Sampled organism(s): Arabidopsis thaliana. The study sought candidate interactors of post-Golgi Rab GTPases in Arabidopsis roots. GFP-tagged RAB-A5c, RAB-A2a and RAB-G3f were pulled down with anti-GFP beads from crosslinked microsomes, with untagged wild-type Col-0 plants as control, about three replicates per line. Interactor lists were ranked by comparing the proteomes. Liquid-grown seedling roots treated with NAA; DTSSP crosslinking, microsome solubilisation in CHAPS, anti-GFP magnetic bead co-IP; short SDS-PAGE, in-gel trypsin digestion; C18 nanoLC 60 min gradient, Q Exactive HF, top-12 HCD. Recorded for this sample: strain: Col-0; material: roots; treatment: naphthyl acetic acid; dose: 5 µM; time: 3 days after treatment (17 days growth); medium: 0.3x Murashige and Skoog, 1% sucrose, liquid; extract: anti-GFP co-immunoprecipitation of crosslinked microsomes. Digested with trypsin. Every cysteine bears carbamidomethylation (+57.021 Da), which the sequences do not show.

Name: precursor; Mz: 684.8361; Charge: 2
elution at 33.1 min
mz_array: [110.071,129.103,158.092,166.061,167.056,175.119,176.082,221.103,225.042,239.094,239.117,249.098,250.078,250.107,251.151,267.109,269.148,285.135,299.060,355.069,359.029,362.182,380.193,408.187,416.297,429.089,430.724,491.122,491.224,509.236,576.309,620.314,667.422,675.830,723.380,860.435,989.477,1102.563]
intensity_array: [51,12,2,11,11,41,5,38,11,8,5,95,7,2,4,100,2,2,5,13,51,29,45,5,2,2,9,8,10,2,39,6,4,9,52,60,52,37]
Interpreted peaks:
175.119,y1 +R
576.309,y6
723.380,y7 +F
860.435,y8 +H
430.724,y8++
989.477,y9 +E
1102.563,y10 +L
620.314,y11++ +H
267.109,b2 +EH
380.193,b3 +L
509.236,b4 +E
158.092,y1-NH3
249.098,b2-H2O
362.182,b3-H2O
491.224,b4-H2O
239.117,a2
675.830,precursor-H2O++
251.151,internal HL
285.135,internal HF
110.071,immonium H
Peptide candidates:
* EHLEHFGSSGLR: firm
Modified residues: none | Formula: C59H89N19O19 | Monoisotopic mass: 1367.6582 Da | Precursor error: -0.4 ppm | Explained intensity: 77% | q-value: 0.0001 | Taxon: Arabidopsis thaliana | Stretches of unproven order: G7-L11